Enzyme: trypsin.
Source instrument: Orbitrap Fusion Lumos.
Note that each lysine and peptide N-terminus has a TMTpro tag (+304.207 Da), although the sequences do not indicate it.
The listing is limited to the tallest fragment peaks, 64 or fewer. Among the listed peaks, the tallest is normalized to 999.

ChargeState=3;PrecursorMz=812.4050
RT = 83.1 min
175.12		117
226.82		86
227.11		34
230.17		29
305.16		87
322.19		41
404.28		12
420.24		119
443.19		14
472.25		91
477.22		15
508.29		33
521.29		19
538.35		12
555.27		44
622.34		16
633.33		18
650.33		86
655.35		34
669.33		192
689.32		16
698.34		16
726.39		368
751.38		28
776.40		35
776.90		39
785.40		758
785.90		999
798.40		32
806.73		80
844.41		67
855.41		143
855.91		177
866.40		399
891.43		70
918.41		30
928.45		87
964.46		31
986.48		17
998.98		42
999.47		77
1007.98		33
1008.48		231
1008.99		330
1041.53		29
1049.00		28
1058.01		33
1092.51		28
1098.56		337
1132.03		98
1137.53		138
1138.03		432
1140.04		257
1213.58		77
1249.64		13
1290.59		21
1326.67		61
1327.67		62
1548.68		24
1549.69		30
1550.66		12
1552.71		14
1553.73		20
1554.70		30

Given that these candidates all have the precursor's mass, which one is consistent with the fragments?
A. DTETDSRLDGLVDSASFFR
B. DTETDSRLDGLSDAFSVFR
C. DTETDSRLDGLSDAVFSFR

Select B (DTETDSRLDGLSDAFSVFR). Ion matches (b and y): 16 for A, 22 for B and 19 for C.

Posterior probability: 99%
Peak identities: y1 175.12; y2-17 305.16; y2 322.19; b1 420.24; internal DSRL 472.25; y4 508.29; b2 521.29; b7(2+) 555.27; a3 622.34; b3 650.33; y5 655.35; b9(2+) 669.33; b10-17(2+) 689.32; y6 726.39; b4 751.38; y14-18(2+) 776.40; y14-18(2+) iso1 776.90; y14(2+) 785.40; y14(2+) iso1 785.90; prec-17(3+) 806.73; b13(2+) 855.41; b13(2+) iso1 855.91; b5 866.40; y8 928.45; b15(2+) 964.46; b16-18(2+) 998.98; b16-17(2+) 999.47; b16(2+) 1007.98; y18(2+) 1008.48; y18(2+) iso1 1008.99; y9 1041.53; b17-17(2+) 1049.00; b7-17 1092.51; y10 1098.56; y11 1213.58; y12 1326.67; y12 iso1 1327.67